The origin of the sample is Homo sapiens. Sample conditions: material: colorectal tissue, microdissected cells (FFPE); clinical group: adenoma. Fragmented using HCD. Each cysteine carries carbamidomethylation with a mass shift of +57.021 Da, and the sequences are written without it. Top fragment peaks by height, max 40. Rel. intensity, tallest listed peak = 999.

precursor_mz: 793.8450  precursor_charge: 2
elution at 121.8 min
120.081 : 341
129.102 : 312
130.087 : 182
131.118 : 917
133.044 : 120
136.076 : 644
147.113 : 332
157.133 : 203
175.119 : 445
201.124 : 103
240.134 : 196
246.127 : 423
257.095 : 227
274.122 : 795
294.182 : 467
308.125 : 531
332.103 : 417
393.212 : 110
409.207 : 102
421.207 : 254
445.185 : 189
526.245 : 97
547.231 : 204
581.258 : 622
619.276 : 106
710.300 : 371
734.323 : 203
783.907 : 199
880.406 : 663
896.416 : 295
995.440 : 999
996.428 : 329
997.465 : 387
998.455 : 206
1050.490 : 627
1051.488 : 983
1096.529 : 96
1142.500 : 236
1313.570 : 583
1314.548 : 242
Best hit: LCGNFN(+0.98)GLEGDDFK
Conf.: confident
Other contenders: none
Modified residues: deamidation on N6; Theoretical neutral mass: 1585.6719 Da; Share of listed intensity explained: 48%; Protein match: Mucin-2 (MUC2, Q02817); Species: Homo sapiens
Peaks accounted for:
120.081 : 341 [immonium F]
129.102 : 312 [y1-H2O]
130.087 : 182 [y1-NH3]
131.118 : 917 [?]
133.044 : 120 [immonium C(cam)]
136.076 : 644 [?]
147.113 : 332 [y1]
157.133 : 203 [?]
175.119 : 445 [?]
201.124 : 103 [?]
240.134 : 196 [?]
246.127 : 423 [a2]
257.095 : 227 [?]
274.122 : 795 [b2]
294.182 : 467 [y2]
308.125 : 531 [?]
332.103 : 417 [int. CGN]
393.212 : 110 [?]
409.207 : 102 [y3]
421.207 : 254 [?]
445.185 : 189 [b4]
526.245 : 97 [?]
547.231 : 204 [?]
581.258 : 622 [y5]
619.276 : 106 [?]
710.300 : 371 [y6]
734.323 : 203 [?]
783.907 : 199 [?]
880.406 : 663 [y8]
896.416 : 295 [?]
995.440 : 999 [y9]
996.428 : 329 [?]
997.465 : 387 [?]
998.455 : 206 [?]
1050.490 : 627 [?]
1051.488 : 983 [?]
1096.529 : 96 [?]
1142.500 : 236 [y10]
1313.570 : 583 [y12]
1314.548 : 242 [?]